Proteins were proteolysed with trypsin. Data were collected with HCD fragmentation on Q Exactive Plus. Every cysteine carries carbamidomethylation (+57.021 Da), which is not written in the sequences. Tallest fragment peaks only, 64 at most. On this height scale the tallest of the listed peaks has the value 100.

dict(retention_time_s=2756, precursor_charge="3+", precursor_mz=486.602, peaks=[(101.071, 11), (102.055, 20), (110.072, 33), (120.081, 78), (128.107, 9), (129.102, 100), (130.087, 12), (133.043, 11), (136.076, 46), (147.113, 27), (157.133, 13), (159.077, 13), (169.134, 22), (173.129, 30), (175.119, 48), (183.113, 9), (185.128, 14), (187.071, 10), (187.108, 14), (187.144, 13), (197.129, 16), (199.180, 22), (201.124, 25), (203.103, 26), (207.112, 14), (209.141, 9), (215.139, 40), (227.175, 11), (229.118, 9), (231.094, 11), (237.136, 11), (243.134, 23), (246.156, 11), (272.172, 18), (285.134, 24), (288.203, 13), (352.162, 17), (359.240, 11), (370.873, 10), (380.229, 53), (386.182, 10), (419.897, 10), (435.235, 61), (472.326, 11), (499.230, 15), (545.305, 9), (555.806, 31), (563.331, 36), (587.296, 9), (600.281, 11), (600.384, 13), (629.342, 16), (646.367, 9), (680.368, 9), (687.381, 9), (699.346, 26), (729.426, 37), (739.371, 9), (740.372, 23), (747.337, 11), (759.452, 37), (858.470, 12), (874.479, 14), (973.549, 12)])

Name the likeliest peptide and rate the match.
VTFHVDPVKPYR
Match probability: 99%

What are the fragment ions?
y1: 175.119
y3: 435.235
y4: 563.331
y6: 759.452
y6^2+: 380.229
y7: 874.479
y8: 973.549
y9^2+: 555.806
y9^3+: 370.873
y10^2+: 629.342
y10^3+: 419.897
b2: 201.124
b6: 699.346
b2-H2O: 183.113
a2: 173.129
int. PV-CO: 169.134
int. PV: 197.129
int. HV-CO: 209.141
int. HV: 237.136
int. FH: 285.134
int. HVD: 352.162
int. TFH: 386.182
int. FHVD: 499.230
H immonium: 110.072
F immonium: 120.081
Y immonium: 136.076